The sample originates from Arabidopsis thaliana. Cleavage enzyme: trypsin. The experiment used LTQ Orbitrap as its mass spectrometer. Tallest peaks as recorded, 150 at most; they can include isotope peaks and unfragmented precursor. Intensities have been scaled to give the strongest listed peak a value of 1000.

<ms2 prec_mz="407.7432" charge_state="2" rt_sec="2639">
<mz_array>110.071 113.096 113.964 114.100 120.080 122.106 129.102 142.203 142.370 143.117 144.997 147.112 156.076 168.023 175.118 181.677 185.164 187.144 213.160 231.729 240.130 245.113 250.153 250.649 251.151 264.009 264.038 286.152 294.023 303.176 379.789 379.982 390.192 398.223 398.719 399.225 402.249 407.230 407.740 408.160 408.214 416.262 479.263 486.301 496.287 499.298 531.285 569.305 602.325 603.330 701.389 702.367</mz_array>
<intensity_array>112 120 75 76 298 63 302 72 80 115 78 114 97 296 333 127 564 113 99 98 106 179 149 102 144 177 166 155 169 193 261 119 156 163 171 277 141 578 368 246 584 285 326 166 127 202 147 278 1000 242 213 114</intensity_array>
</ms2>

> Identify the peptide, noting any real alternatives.
LVADIQR (high)

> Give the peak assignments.
175.118 y1, 303.176 y2, 416.262 y3, 531.285 y4, 602.325 y5, 701.389 y6, 213.160 b2, 399.225 b4, 286.152 y2-NH3, 185.164 a2, 407.740 parent²⁺, 603.330 y5 M+1

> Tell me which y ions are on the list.
y1, y2, y3, y4, y5 and y6.

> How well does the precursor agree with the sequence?
Expected m/z 407.7427; deviation +1.2 ppm.

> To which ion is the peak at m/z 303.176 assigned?
At m/z 303.176: y2, corresponding to the last 2 residues (QR), charge 1+.